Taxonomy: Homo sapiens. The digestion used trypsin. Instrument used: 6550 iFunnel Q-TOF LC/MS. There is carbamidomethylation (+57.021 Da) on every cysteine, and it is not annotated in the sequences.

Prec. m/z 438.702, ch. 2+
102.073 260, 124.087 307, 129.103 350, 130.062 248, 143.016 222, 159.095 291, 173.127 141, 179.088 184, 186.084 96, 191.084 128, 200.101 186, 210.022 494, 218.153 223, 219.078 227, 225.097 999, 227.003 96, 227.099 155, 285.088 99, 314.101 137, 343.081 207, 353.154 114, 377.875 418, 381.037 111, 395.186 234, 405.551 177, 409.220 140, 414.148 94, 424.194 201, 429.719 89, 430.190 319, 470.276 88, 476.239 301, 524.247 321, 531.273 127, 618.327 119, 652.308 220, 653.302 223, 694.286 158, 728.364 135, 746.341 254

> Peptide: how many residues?
Residue count: 7.

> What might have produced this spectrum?
  SHQDFSR	95%

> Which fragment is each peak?
225.097 b2, 524.247 y4, 430.190 precursor-NH3 2+, 395.186 y6 2+, 652.308 y5, 409.220 y3, 353.154 b3

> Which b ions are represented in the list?
b2 and b3.

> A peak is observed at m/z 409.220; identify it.
That's y3 at m/z 409.220, in other words the last 3 residues (FSR), charge 1+.

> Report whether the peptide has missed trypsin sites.
It has none.